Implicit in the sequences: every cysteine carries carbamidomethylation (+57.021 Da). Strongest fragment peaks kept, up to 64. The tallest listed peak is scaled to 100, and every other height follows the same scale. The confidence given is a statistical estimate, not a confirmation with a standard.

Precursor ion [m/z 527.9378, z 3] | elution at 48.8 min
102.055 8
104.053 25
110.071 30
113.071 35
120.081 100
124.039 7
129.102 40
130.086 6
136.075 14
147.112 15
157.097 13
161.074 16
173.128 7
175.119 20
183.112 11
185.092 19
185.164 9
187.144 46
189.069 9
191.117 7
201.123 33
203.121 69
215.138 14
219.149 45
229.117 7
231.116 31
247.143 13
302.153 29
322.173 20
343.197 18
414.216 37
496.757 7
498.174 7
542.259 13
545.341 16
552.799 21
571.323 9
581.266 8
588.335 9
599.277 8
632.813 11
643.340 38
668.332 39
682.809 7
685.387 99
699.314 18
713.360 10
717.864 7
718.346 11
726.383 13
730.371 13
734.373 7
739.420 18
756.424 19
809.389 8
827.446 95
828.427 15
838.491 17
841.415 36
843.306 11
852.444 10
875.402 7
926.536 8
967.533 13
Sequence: FVACHEVGHSLGLR (prob. 0.99)
Chemical formula: C69H108N22O19S | Calculated mass: 1580.7882 Da | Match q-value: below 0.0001 | Observed mass: 1580.792 Da
Peak assignments:
102.055: imm. E
110.071: imm. H
120.081: imm. F
175.119: y1
219.149: a2
247.143: b2
498.174: internal ACHE
545.341: y5
552.799: y10++
632.813: y11++
668.332: y12++
717.864: y13++
739.420: y7
838.491: y8
967.533: y9

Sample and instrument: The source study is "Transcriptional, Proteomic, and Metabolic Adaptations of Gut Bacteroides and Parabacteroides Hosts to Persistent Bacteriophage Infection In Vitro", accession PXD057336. enzyme=trypsin. Fragment spectra were generated by HCD and measured on Orbitrap Exploris 480.